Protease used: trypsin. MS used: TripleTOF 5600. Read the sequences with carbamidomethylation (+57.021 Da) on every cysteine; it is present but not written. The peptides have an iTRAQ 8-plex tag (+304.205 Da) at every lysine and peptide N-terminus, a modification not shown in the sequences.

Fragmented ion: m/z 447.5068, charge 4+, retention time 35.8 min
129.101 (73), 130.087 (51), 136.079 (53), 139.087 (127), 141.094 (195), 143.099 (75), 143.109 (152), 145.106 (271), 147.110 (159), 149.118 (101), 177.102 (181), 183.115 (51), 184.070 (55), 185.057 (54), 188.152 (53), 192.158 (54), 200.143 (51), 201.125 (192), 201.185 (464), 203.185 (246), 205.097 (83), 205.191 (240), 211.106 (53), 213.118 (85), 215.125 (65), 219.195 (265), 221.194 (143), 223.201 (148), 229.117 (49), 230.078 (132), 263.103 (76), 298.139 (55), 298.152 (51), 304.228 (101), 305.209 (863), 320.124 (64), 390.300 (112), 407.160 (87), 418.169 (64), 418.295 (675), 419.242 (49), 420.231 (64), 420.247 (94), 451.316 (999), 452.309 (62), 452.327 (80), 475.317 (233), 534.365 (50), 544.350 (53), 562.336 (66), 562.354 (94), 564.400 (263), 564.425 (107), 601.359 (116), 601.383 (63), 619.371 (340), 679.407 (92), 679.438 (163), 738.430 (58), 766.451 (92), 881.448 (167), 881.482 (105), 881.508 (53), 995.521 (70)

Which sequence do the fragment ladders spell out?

In neutral form, the 4+ precursor at m/z 447.5068 has a mass of 1785.998 Da.

Take water plus a proton (19.018) as the start and read the y series from the C-terminus:
y1 451.316: +432.298 = K(+304.21)
y2 564.400: +113.084 = L/I
y3 679.438: +115.038 = D
Subtracting the last y ion from MH+: 1107.57 = a stretch of undetermined residues

b ions, from the N-terminus, starting at a proton (1.007):
b1 418.295: +417.288 = L/I with the terminal +304.21
b2 475.317: +57.022 = G
b3 562.354: +87.037 = S
b4 619.371: +57.017 = G
b5 766.451: +147.080 = F
b6 881.482: +115.031 = D
b7 995.521: +114.039 = N

Across the two ladders, b 995.521 to the complement of y 679.438: 113.05 = L/I

We match the spectrum to IGSGFDNIDIK, calculated mass 1786.009 Da. The steps do not tell L from I, so the letters chosen there are not shown by the ladders.

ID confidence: very high
Peak identities: internal GFD = 320.124 | a(1) = 390.300 | internal SGFD = 407.160 | b(1) = 418.295 | y(1) = 451.316 | b(2) = 475.317 | a(3) = 534.365 | b(3)-18 = 544.350 | b(3) = 562.354 | y(2) = 564.400 | b(4)-18 = 601.359 | b(4) = 619.371 | y(3) = 679.438 | b(5) = 766.451 | b(6) = 881.482 | b(7) = 995.521